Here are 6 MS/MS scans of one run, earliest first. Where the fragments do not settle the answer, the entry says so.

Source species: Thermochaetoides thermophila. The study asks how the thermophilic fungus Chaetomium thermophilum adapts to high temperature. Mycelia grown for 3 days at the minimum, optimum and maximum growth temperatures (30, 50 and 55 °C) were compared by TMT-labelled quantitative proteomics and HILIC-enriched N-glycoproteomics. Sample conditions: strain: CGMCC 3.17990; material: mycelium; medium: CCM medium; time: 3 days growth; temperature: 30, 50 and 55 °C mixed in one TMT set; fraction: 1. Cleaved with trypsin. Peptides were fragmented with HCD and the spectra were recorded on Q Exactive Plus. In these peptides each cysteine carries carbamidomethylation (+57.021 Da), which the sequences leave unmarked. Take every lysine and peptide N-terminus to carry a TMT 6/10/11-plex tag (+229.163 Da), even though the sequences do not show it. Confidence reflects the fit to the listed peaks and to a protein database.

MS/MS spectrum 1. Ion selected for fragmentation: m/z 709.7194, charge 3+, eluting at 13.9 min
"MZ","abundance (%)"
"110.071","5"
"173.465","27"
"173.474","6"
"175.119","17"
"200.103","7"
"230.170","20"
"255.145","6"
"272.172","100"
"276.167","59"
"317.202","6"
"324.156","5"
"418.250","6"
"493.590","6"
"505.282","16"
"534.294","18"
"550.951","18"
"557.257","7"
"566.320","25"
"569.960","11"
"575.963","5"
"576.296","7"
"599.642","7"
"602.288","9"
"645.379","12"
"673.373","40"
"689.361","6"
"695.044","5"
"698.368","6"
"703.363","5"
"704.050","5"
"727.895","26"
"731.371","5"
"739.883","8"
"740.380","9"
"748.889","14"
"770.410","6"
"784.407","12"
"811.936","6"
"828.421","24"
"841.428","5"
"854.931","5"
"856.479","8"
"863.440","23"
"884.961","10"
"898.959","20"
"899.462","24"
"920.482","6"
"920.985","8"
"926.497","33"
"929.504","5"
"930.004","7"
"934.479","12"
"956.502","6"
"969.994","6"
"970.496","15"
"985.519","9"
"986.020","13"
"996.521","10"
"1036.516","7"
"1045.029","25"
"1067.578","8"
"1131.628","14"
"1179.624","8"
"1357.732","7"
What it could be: {"STSPAPPEPGKTQDTR": "high, 99%"}
Assigned peaks: 175.119 -> y1+, 230.170 -> whole tag, 276.167 -> y2+, 317.202 -> b1+, 324.156 -> internal-PPE, 418.250 -> b2+, 505.282 -> b3+, 566.320 -> y8++, 602.288 -> y5-H2O+, 645.379 -> a5+, 673.373 -> b5+, 704.050 -> parent-NH3+++, 727.895 -> y11++, 811.936 -> y13++, 926.497 -> b14++, 996.521 -> b8+, 1131.628 -> y8+, 1357.732 -> y10+

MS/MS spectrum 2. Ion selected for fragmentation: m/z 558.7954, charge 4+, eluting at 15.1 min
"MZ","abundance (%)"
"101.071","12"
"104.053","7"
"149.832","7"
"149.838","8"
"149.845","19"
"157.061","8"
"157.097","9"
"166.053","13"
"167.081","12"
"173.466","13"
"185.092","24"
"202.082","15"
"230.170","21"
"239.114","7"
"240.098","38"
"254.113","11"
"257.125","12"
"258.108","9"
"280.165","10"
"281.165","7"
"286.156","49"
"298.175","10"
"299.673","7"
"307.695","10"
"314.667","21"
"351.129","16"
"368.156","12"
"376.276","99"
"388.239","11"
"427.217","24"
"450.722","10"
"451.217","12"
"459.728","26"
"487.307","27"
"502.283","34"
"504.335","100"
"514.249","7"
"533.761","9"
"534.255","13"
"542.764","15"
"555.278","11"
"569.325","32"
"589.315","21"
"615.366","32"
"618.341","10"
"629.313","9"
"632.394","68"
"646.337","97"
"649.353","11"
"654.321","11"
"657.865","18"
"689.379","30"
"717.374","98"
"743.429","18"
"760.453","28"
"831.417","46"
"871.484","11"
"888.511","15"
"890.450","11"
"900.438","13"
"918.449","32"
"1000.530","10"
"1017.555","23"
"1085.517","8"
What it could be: {"GTNSGANSPSIEQQQQK": "high, 99%"}
Assigned peaks: 101.071 -> Imm-Q, 157.097 -> internal-SP-CO, 167.081 -> internal-SP-H2O, 185.092 -> internal-SP, 202.082 -> internal-NS, 230.170 -> whole tag, 240.098 -> internal-EQ-H2O, 257.125 -> internal-QQ, 258.108 -> internal-EQ, 280.165 -> internal-PSI-H2O, 298.175 -> internal-PSI, 376.276 -> y1+, 388.239 -> b2+, 427.217 -> internal-PSIE, 487.307 -> y2-NH3+, 502.283 -> b3+, 504.335 -> y2+, 555.278 -> internal-PSIEQ, 589.315 -> b4+, 615.366 -> y3-NH3+, 618.341 -> a5+, 629.313 -> b5-NH3+, 632.394 -> y3+, 646.337 -> b5+, 649.353 -> y9-NH3++, 657.865 -> y9++, 689.379 -> a6+, 717.374 -> b6+, 743.429 -> y4-NH3+, 760.453 -> y4+, 831.417 -> b7+, 871.484 -> y5-NH3+, 888.511 -> y5+, 890.450 -> a8+, 900.438 -> b8-H2O+, 918.449 -> b8+, 1000.530 -> y6-NH3+, 1017.555 -> y6+, 1085.517 -> b10-NH3+

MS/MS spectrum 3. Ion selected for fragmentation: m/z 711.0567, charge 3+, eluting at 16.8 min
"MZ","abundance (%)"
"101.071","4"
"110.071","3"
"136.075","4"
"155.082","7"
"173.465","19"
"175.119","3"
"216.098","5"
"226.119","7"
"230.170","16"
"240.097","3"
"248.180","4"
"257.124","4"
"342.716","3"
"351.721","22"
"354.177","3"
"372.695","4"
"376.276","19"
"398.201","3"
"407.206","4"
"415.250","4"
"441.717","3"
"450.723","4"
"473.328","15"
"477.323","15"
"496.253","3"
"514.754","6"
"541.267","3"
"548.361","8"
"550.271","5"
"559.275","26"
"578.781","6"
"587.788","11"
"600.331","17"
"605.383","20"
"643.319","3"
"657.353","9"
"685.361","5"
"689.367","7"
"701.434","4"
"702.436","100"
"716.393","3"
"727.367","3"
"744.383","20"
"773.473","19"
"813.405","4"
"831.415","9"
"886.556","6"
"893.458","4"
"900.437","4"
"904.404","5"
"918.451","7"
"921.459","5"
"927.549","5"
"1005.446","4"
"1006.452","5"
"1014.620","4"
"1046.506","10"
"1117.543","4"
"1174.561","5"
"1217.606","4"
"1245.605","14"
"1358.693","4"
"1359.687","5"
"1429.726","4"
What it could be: {"GQGQGSSSQAGALAPGATK": "high, 99%"}
Assigned peaks: 101.071 -> Imm-Q, 155.082 -> internal-PG, 216.098 -> internal-SQ, 226.119 -> internal-APG, 230.170 -> whole tag, 257.124 -> internal-QAG, 342.716 -> y5-H2O++, 351.721 -> y5++, 376.276 -> y1+, 415.250 -> b2+, 477.323 -> y2+, 548.361 -> y3+, 600.331 -> b4+, 605.383 -> y4+, 657.353 -> b5+, 702.436 -> y5+, 716.393 -> a6+, 744.383 -> b6+, 773.473 -> y6+, 813.405 -> b7-H2O+, 831.415 -> b7+, 886.556 -> y7+, 900.437 -> b8-H2O+, 918.451 -> b8+, 1014.620 -> y9+, 1046.506 -> b9+, 1117.543 -> b10+, 1174.561 -> b11+, 1217.606 -> a12+, 1245.605 -> b12+, 1358.693 -> b13+, 1359.687 -> b13+ 13C, 1429.726 -> b14+

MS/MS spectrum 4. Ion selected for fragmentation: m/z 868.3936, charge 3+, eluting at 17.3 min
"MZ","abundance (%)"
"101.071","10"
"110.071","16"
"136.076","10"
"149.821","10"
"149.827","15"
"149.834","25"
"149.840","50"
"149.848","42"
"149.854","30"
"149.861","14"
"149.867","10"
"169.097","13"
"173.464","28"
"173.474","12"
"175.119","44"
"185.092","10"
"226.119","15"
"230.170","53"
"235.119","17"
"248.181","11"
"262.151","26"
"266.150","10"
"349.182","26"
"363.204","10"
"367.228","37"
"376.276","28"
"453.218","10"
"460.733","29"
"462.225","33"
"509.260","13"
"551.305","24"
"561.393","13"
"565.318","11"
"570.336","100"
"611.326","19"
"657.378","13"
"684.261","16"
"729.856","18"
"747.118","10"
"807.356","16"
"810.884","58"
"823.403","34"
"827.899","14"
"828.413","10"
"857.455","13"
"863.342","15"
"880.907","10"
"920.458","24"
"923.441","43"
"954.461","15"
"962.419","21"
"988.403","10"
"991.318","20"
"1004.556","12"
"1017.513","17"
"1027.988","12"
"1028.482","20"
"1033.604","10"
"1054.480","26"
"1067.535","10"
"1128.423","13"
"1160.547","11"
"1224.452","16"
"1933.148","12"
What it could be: {"AINEEAQAAGSSGSNTGYDDSSSR": "low, 60%"}
Assigned peaks: 101.071 -> Imm-Q, 136.076 -> Imm-Y, 175.119 -> y1+, 230.170 -> whole tag, 262.151 -> y2+, 349.182 -> y3+, 657.378 -> b4+, 857.455 -> b6+

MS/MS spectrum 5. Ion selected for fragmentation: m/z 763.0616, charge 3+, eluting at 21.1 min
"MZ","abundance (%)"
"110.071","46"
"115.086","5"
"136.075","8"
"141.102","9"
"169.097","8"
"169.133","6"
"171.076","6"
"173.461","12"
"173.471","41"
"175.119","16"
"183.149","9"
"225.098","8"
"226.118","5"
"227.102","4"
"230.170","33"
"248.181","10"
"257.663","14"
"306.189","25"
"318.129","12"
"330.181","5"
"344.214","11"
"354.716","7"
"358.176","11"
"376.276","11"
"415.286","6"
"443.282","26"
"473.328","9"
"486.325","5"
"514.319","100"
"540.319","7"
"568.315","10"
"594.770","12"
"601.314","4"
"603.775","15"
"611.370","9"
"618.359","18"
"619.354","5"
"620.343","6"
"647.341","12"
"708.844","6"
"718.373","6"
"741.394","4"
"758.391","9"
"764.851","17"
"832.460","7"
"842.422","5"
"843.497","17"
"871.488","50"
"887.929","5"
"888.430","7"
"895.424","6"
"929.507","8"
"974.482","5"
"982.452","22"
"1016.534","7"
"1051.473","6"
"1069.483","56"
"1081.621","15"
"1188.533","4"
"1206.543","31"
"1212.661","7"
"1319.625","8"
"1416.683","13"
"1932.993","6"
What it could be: {"MASQPTETPVSPVSPTATTR": "fairly high, 90%"}
Assigned peaks: 175.119 -> y1+, 230.170 -> whole tag, 647.341 -> b4+, 832.460 -> y8+, 929.507 -> y9+, 974.482 -> b7+, 1016.534 -> y10+, 1212.661 -> y12+

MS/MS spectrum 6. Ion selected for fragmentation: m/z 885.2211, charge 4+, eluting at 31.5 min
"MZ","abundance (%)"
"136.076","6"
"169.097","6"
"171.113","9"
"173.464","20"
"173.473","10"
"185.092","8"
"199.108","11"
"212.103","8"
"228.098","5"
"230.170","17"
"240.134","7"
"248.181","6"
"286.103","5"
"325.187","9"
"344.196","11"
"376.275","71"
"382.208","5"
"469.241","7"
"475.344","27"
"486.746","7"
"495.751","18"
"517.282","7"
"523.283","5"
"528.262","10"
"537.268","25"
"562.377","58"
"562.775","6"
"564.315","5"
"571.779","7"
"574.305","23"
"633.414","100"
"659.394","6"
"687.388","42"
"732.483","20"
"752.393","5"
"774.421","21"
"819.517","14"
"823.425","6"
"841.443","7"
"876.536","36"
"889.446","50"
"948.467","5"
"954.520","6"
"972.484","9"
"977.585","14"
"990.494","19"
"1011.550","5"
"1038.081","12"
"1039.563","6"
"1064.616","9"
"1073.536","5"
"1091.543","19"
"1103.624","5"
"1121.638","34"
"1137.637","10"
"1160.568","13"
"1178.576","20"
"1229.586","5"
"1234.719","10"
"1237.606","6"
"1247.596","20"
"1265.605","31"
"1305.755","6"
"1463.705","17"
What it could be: {"EASGLSDTTSSPTPGGLGSLSTALGSTGSVASVK": "high, 99%"}
Assigned peaks: 171.113 -> internal-GL, 185.092 -> internal-SP, 199.108 -> internal-PT, 212.103 -> internal-PGG, 230.170 -> whole tag, 325.187 -> internal-PGGL, 376.275 -> y1+, 382.208 -> internal-PGGLG, 469.241 -> internal-PGGLGS, 475.344 -> y2+, 517.282 -> b3+, 562.377 -> y3+, 574.305 -> b4+, 633.414 -> y4+, 659.394 -> a5+, 687.388 -> b5+, 732.483 -> y5+, 774.421 -> b6+, 819.517 -> y6+, 876.536 -> y7+, 889.446 -> b7+, 972.484 -> b8-H2O+, 977.585 -> y8+, 990.494 -> b8+, 1038.081 -> y21++, 1064.616 -> y9+, 1073.536 -> b9-H2O+, 1091.543 -> b9+, 1103.624 -> y10-H2O+, 1121.638 -> y10+, 1160.568 -> b10-H2O+, 1178.576 -> b10+, 1234.719 -> y11+, 1237.606 -> a11+, 1247.596 -> b11-H2O+, 1265.605 -> b11+, 1305.755 -> y12+, 1463.705 -> b13+